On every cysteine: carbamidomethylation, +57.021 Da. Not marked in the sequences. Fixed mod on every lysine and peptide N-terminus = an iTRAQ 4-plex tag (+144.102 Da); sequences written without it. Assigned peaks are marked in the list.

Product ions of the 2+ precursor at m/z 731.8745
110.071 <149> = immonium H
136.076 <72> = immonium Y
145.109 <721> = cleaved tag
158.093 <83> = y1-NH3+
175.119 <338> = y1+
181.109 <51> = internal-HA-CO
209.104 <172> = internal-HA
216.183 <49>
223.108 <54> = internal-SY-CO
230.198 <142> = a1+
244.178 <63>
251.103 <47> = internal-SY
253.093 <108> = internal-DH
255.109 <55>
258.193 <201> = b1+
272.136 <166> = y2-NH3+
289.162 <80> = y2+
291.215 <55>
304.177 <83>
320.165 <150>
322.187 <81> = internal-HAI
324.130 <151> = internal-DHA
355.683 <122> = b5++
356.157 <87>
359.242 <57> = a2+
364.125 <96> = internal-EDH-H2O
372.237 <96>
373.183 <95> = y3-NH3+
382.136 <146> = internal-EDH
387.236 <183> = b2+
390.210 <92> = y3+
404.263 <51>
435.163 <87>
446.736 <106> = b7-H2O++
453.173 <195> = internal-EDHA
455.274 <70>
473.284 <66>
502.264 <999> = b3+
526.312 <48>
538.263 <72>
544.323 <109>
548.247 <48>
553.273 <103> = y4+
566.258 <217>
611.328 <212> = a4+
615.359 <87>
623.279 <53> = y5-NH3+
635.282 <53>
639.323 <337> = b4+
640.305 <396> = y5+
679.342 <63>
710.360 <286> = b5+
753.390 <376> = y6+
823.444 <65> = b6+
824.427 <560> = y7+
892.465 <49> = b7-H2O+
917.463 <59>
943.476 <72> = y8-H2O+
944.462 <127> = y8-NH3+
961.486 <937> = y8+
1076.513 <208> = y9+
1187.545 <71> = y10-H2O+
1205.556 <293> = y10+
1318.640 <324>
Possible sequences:
  IEDHAISYTNR [99%]
Mods: only the fixed ones | Calculated monoisotopic mass: 1461.7334 Da | Precursor mass error: +0.7 ppm | Share of listed intensity explained: 82% | Cleavages seen: 10 of 10 | Species: Mus musculus

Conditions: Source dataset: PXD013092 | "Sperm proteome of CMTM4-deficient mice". Derived from Mus musculus. Sample details: material: sperm; itraq mix: Cmtm4 knockout and wild type. Peptides were generated by digestion with trypsin. Recorded on Q Exactive.